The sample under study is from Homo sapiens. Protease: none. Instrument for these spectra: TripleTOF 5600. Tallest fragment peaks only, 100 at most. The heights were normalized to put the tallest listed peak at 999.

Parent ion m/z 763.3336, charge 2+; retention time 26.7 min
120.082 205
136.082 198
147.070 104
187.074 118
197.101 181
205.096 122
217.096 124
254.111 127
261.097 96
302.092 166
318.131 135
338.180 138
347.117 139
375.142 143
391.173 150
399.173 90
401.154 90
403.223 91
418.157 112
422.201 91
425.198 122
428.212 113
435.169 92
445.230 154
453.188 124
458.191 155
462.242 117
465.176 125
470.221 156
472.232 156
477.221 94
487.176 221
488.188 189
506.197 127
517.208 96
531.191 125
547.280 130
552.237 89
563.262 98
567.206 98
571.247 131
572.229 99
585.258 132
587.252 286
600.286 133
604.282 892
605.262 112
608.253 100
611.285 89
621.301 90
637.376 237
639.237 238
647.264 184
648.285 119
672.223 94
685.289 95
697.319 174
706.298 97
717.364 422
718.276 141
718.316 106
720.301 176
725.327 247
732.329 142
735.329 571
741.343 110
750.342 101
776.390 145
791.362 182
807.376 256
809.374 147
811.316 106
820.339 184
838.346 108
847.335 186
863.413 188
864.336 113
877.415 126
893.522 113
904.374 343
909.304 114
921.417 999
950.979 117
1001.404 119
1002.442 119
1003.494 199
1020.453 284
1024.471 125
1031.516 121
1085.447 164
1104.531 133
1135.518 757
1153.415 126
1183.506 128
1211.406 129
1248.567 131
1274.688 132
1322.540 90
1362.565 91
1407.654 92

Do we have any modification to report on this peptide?
No, there is none to report.

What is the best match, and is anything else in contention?
DAGFDVWMGNSRGN, 99%

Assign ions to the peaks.
120.08: immonium F
187.07: b_2
391.17: b_4
488.19: b_5-H2O
506.20: b_5
547.28: y_5
587.25: b_6-H2O
604.28: y_6
605.26: b_6
697.32: b_13++
718.28: y_7-NH3
735.33: y_7
791.36: b_7
904.37: b_8-H2O
921.42: y_8
1002.44: y_9-H2O
1003.49: y_9-NH3
1020.45: y_9
1135.52: y_10
1322.54: y_12-NH3

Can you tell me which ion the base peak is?
Identity of m/z 921.417: y_8 - the last 8 residues (WMGNSRGN), charge 1+.

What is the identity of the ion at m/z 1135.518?
m/z 1135.518 corresponds to y_10, i.e. the last 10 residues (DVWMGNSRGN), charge 1+.